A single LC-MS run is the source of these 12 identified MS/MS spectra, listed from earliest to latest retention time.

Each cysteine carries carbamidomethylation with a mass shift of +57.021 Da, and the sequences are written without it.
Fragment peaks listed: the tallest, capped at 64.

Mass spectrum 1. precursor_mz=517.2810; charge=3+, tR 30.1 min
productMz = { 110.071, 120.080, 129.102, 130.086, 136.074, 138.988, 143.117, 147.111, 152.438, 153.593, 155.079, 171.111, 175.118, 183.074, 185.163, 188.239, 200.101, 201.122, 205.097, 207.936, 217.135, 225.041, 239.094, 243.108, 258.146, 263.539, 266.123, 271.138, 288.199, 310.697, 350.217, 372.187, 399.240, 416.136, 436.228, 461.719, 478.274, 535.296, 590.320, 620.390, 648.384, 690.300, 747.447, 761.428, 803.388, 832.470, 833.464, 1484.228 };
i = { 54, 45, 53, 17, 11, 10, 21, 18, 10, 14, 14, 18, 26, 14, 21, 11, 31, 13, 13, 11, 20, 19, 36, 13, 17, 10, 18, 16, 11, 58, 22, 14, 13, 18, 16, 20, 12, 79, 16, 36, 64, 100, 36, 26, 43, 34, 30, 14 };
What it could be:
1. LVHQGIVLGEDNQK: very strong, 99%
Peak labels: 110.07 is Imm-H, 129.10 is y(1)-H2O, 130.09 is y(1)-NH3, 143.12 is int(GI-CO), 147.11 is y(1), 171.11 is int(GI), 185.16 is a(2), 243.11 is int(NQ), 258.15 is y(2)-NH3, 266.12 is int(HQ), 350.22 is b(3), 372.19 is y(3)-NH3, 416.14 is int(GEDN), 436.23 is int(HQGI), 478.27 is b(4), 535.30 is b(5), 648.38 is b(6), 690.30 is y(6), 747.45 is b(7), 803.39 is y(7)

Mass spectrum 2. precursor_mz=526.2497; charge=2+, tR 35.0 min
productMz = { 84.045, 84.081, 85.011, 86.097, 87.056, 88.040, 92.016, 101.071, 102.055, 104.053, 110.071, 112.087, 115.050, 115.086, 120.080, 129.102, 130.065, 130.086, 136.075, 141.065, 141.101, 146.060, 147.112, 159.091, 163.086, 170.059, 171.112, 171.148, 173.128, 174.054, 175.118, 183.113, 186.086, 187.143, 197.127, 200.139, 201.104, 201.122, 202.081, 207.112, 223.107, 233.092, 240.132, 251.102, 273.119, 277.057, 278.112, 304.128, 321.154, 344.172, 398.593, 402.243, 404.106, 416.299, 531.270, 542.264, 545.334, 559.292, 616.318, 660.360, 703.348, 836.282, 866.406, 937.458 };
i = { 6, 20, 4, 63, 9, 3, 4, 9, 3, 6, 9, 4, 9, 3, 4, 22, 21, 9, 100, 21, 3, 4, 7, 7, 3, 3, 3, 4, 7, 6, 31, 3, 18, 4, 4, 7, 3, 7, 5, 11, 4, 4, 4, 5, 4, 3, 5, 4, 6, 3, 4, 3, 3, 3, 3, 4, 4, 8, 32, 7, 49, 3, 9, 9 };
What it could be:
1. GGAYSGPTWR: very strong, 99%
Peak labels: 87.06 is a(2), 112.09 is Imm-R-NH3, 115.05 is b(2), 136.08 is Imm-Y, 159.09 is Imm-W, 175.12 is y(1), 186.09 is b(3), 223.11 is int(YS-CO), 233.09 is int(YS-H2O), 251.10 is int(YS), 344.17 is y(2)-NH3, 542.26 is y(4)-NH3, 559.29 is y(4), 616.32 is y(5), 703.35 is y(6), 866.41 is y(7), 937.46 is y(8)

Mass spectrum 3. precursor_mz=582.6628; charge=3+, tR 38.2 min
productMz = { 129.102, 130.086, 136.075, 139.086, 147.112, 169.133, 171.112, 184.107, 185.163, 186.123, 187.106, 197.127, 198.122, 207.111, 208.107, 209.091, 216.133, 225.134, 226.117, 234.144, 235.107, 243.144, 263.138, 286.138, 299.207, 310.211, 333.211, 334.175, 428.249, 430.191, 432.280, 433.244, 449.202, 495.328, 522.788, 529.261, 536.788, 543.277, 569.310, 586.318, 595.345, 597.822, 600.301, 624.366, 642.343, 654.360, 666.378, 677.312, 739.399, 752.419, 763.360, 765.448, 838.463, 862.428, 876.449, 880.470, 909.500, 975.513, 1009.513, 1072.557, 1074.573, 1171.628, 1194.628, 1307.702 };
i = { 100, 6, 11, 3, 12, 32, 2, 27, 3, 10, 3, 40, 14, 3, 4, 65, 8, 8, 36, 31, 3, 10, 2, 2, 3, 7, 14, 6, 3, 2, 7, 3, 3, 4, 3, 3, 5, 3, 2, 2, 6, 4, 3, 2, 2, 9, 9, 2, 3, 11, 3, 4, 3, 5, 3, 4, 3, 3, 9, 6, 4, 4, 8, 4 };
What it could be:
1. NKPVIGKEDVAYVVSK: very strong, 99%
Peak labels: 129.10 is y(1)-H2O, 130.09 is y(1)-NH3, 136.08 is Imm-Y, 147.11 is y(1), 216.13 is y(2)-H2O, 225.13 is b(2)-H2O, 226.12 is b(2)-NH3, 234.14 is y(2), 243.14 is b(2), 286.14 is int(DVA), 299.21 is int(IGK), 310.21 is int(PVI), 333.21 is y(3), 334.18 is int(VAY), 428.25 is int(IGKE), 430.19 is int(GKED), 432.28 is y(4), 433.24 is int(VAYV), 449.20 is int(DVAY), 495.33 is int(PVIGK), 569.31 is y(10)(2+), 595.35 is y(5), 597.82 is y(11)(2+), 624.37 is int(PVIGKE), 654.36 is y(12)(2+), 666.38 is y(6), 752.42 is y(14)(2+), 765.45 is y(7), 880.47 is y(8), 1009.51 is y(9), 1194.63 is y(11), 1307.70 is y(12)

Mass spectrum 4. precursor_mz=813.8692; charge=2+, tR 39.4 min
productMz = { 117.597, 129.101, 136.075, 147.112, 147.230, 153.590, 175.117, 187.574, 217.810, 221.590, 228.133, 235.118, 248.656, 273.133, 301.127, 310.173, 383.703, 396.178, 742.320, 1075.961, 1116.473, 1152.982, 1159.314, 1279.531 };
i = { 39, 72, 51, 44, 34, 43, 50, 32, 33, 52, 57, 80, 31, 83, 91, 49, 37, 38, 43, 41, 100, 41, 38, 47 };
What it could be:
1. LPHYTCLNCGTYK: strong, 90%
Peak labels: 129.10 is y(1)-H2O, 136.08 is Imm-Y, 147.11 is y(1), 310.17 is y(2), 742.32 is y(6), 1116.47 is y(9), 1279.53 is y(10)

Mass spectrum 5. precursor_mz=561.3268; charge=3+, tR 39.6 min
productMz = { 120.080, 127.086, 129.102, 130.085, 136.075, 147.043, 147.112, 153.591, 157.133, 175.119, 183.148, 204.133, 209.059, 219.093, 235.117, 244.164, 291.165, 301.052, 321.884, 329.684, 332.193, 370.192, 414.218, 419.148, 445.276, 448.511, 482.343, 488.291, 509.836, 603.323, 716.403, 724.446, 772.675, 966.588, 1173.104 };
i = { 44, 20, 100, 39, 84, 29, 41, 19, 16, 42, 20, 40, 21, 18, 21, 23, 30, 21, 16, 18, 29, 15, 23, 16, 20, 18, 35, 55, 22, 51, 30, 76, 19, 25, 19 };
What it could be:
1. RLIVQGGIELDGQKR: strong, 90%
Peak labels: 127.09 is b(2)-NH3(2+), 175.12 is y(1), 414.22 is y(7)-H2O(2+), 482.34 is b(4), 488.29 is y(4), 603.32 is y(5), 716.40 is y(6), 724.45 is b(7), 966.59 is b(9)

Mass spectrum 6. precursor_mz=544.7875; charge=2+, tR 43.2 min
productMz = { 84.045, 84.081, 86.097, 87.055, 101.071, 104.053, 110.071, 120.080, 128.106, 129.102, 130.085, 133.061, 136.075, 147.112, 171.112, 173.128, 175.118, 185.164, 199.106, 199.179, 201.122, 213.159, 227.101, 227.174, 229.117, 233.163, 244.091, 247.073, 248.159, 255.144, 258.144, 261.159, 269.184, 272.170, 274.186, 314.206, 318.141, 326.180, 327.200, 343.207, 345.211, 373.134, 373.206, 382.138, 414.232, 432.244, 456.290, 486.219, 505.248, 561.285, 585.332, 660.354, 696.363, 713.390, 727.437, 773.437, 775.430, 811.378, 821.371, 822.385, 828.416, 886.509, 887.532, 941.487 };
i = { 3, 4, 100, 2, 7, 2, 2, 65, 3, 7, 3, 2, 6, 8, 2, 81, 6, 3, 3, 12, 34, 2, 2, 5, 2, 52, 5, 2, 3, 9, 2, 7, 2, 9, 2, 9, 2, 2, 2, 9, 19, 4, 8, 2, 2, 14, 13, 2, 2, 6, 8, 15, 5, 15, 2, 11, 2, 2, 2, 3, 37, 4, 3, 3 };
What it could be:
1. FIDQELAPR: very strong, 99%
Peak labels: 84.05 is Imm-E-H2O, 86.10 is Imm-L/I, 101.07 is Imm-Q, 120.08 is Imm-F, 175.12 is y(1), 229.12 is int(ID), 233.16 is a(2), 244.09 is int(DQ), 255.14 is y(2)-NH3, 261.16 is b(2), 272.17 is y(2), 326.18 is y(3)-NH3, 343.21 is y(3), 373.13 is int(DQE), 456.29 is y(4), 486.22 is int(IDQE), 585.33 is y(5), 696.36 is y(6)-NH3, 713.39 is y(6), 828.42 is y(7)
Probable second peptide in the scan: SLIIVESPTK (2+), giving 147.11 is y(1), 201.12 is b(2), 248.16 is y(2), 314.21 is b(3), 345.21 is y(3), 432.24 is y(4), 561.29 is y(5), 660.35 is y(6), 773.44 is y(7)

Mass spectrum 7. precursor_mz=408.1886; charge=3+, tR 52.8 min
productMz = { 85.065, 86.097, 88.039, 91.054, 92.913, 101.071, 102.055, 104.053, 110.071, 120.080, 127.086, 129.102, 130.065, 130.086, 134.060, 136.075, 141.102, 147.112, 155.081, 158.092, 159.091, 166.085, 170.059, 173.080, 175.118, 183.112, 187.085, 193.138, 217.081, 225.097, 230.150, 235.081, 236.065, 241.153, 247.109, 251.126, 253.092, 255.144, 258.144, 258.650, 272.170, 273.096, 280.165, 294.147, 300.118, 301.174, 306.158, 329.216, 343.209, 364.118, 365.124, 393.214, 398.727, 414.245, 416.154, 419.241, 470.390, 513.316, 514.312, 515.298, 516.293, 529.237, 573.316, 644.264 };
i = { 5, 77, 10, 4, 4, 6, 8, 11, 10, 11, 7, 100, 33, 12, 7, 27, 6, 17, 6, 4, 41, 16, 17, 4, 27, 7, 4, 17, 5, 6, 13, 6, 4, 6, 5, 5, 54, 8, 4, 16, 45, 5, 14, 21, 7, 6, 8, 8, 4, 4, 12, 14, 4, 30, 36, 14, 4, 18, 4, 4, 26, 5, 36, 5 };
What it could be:
1. DHYLDWVM(ox)K: very strong, 99%
Peak labels: 86.10 is Imm-L/I, 88.04 is a(1), 104.05 is Imm-M, 110.07 is Imm-H, 129.10 is y(1)-H2O, 130.09 is y(1)-NH3, 136.08 is Imm-Y, 147.11 is y(1), 159.09 is Imm-W, 225.10 is a(2), 230.15 is y(2)-CH4SO, 235.08 is b(2)-H2O, 253.09 is b(2), 294.15 is y(2), 329.22 is y(3)-CH4SO, 393.21 is y(3), 416.15 is b(3), 515.30 is y(4)-CH4SO, 529.24 is b(4), 644.26 is b(5)

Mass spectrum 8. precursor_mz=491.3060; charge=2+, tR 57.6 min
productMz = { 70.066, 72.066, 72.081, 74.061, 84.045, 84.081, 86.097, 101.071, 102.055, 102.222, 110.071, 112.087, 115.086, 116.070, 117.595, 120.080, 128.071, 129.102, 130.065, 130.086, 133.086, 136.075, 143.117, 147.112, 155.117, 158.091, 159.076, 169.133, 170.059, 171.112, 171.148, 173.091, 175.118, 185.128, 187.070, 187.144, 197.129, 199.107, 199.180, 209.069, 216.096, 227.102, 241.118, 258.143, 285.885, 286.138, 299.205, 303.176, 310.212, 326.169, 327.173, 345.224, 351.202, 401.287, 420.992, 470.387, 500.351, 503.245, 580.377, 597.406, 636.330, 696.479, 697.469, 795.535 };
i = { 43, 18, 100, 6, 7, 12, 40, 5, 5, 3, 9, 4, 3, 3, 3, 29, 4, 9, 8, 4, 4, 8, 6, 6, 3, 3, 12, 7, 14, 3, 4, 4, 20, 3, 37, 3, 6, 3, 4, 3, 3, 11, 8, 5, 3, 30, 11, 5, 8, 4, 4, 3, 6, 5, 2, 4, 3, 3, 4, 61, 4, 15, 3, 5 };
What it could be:
1. DAVVPVLIR: very strong, 99%
Peak labels: 70.07 is Imm-P, 72.08 is Imm-V, 86.10 is Imm-L/I, 112.09 is Imm-R-NH3, 143.12 is int(AV-CO), 158.09 is y(1)-NH3, 159.08 is a(2), 169.13 is int(VP-CO), 171.11 is int(AV), 175.12 is y(1), 187.07 is b(2), 197.13 is int(VP), 258.14 is a(3), 286.14 is b(3), 299.21 is y(5)(2+), 310.21 is int(PVL), 401.29 is y(3), 500.35 is y(4), 580.38 is y(5)-NH3, 597.41 is y(5), 696.48 is y(6), 795.54 is y(7)

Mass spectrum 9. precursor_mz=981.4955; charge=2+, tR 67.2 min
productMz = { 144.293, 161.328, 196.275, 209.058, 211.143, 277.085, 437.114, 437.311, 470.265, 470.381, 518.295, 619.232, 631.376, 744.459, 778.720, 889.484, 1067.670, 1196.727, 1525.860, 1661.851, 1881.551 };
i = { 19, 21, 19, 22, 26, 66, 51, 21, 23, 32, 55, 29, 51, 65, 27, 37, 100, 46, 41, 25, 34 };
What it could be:
1. M(ox)ECSLEEPLILINEKK: strong, 90%
Peak labels: 211.14 is int(PL), 277.09 is b(2), 437.11 is b(3), 437.31 is int(PLIL), 518.30 is y(4), 619.23 is b(5)-H2O, 631.38 is y(5), 744.46 is y(6), 1067.67 is y(9), 1196.73 is y(10), 1525.86 is y(13)

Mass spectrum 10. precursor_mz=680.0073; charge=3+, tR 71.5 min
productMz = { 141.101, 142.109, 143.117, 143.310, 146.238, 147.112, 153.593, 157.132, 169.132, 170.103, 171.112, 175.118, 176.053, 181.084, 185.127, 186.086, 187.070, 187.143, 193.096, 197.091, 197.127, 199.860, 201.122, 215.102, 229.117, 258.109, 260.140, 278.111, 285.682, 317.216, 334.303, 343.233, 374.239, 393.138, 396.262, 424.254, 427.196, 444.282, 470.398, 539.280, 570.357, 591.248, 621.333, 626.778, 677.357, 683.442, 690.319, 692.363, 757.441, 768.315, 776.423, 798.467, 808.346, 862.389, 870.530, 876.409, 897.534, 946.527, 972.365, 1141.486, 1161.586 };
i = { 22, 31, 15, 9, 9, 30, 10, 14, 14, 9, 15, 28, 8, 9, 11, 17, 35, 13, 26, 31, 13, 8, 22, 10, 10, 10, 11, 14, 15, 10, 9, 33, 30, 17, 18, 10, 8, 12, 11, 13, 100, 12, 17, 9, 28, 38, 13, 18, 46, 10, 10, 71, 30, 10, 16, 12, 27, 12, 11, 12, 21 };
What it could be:
1. GSFKGESDFGEVDLPVGGLK: strong, 90%
Peak labels: 147.11 is y(1), 285.68 is y(6)(2+), 317.22 is y(3), 374.24 is y(4), 424.25 is int(PVGGL), 570.36 is y(6), 683.44 is y(7), 798.47 is y(8), 808.35 is b(8), 897.53 is y(9)

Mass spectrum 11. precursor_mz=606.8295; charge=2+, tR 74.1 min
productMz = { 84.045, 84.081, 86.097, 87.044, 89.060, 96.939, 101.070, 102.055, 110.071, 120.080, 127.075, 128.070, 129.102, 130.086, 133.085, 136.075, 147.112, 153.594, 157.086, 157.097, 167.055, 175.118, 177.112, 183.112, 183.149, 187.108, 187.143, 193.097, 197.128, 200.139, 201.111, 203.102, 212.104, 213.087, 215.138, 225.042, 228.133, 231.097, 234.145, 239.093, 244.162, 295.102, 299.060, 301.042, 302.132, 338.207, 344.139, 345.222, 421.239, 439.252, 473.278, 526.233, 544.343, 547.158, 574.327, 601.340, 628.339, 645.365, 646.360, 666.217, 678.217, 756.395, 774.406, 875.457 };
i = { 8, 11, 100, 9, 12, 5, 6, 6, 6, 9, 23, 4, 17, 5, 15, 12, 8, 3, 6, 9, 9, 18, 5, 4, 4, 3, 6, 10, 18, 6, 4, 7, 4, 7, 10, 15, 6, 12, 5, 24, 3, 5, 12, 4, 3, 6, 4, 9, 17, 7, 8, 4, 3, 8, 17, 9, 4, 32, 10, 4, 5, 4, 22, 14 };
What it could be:
1. (pyro)-QILTEATQGLR: very strong, 99%
Peak labels: 84.05 is a(1), 86.10 is Imm-L/I, 101.07 is Imm-Q, 102.06 is Imm-E, 175.12 is y(1), 187.14 is int(LT-CO), 197.13 is a(2), 203.10 is int(TE-CO), 213.09 is int(TE-H2O), 215.14 is int(LT), 231.10 is int(TE), 302.13 is int(TEA), 338.21 is b(3), 345.22 is y(3), 421.24 is b(4)-H2O, 439.25 is b(4), 473.28 is y(4), 574.33 is y(5), 628.34 is y(6)-NH3, 645.37 is y(6), 756.40 is y(7)-H2O, 774.41 is y(7), 875.46 is y(8)

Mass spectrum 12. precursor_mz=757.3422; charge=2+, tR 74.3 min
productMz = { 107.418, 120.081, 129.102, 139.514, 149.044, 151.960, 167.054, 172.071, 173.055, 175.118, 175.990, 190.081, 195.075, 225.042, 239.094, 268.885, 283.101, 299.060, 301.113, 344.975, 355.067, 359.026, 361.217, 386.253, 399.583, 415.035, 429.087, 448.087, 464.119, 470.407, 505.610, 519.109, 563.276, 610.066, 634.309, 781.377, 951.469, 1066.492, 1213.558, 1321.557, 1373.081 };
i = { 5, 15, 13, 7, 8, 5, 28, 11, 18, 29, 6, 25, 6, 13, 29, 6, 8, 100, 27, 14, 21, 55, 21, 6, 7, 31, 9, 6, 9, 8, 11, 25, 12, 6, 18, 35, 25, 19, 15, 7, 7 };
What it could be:
1. DGQFDGLFASDSVR: strong, 90%
Peak labels: 120.08 is Imm-F, 173.06 is b(2), 175.12 is y(1), 283.10 is b(3)-H2O, 301.11 is b(3), 361.22 is y(3), 563.28 is y(5), 634.31 is y(6), 781.38 is y(7), 1321.56 is b(13)-H2O

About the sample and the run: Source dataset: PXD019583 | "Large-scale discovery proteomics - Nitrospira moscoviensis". The sample comes from Nitrospira moscoviensis. Peptides were generated by digestion with trypsin. Spectrometer: Q Exactive.